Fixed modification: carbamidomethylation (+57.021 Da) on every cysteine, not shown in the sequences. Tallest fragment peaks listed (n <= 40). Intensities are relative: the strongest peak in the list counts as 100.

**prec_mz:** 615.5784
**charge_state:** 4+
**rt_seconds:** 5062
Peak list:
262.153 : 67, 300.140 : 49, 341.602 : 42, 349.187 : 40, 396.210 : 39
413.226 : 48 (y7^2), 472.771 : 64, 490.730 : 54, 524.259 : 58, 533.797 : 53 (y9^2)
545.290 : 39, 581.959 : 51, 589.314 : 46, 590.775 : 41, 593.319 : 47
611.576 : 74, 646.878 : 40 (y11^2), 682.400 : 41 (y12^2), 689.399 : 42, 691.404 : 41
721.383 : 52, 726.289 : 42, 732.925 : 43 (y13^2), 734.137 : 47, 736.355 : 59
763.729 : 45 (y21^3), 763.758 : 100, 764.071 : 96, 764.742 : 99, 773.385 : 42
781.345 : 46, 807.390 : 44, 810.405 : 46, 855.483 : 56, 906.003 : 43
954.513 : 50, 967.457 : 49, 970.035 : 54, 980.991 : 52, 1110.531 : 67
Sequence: GLGASHQTGWTALIIQHIEDIAK
Estimated probability: 0.90
Bonds covered: 6 of 22; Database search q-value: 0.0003; Order taken from the database: G1-L2, G3-W10, I15-Q16, H17-K23

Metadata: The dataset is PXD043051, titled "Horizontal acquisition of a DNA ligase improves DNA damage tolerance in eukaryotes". Organism(s): Adineta vaga. The sample: material: whole animal soluble protein extract. Protein digestion was performed with trypsin. Measured on timsTOF Pro.